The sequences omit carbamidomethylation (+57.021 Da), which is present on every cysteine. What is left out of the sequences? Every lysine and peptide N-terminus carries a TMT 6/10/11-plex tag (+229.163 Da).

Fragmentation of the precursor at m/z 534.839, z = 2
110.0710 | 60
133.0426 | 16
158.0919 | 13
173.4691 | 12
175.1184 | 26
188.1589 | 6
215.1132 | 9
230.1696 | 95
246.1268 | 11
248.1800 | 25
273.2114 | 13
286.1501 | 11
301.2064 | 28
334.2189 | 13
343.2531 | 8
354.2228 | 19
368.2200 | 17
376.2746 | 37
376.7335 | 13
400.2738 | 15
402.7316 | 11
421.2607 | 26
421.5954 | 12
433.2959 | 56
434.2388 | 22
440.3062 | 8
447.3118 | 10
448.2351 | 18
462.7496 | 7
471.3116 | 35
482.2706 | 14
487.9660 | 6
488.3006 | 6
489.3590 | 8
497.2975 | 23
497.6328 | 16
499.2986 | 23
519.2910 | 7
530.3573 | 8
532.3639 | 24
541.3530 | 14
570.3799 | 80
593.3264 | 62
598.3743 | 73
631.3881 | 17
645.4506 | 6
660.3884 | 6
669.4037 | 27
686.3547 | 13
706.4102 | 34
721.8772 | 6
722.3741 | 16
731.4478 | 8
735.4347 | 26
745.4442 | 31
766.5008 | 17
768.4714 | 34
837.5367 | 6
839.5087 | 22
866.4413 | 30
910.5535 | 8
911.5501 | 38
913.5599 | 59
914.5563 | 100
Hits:
1) AVAVPVAGR - secure
Modified residues: only the fixed ones
Elemental formula: C45[13C]4H86N13[15N]O12
Share of listed intensity explained: 29%
Backbone bonds with an ion: 7 of 8
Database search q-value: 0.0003
Protein: Phosphatase-like protein (CTHT_0013410, G0S1F5)
Measured neutral mass: 1067.663 Da
Residues whose order the peaks leave open: P5-V6
Interpreted peaks:
| m/z | ion |
|---|---|
| 158.0919 | y(1)-NH3 |
| 175.1184 | y(1) |
| 215.1132 | y(2)-NH3 |
| 230.1696 | tag ion |
| 273.2114 | a(1) |
| 286.1501 | y(3)-NH3 |
| 301.2064 | b(1) |
| 400.2738 | b(2) |
| 471.3116 | b(3) |
| 482.2706 | y(5)-NH3 |
| 499.2986 | y(5) |
| 570.3799 | b(4) |
| 669.4037 | y(7) |
| 766.5008 | b(6) |
| 768.4714 | y(8) |
| 837.5367 | b(7) |

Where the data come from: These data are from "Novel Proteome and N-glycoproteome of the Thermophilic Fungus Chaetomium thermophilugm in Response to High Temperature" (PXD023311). The sample originates from Thermochaetoides thermophila. Conditions of this sample: strain: CGMCC 3.17990; material: mycelium; medium: CCM medium; time: 3 days growth; temperature: 30, 50 and 55 °C mixed in one TMT set; fraction: 4. Protein cleavage by trypsin. Tandem mass spectra were obtained on Q Exactive Plus by means of HCD fragmentation.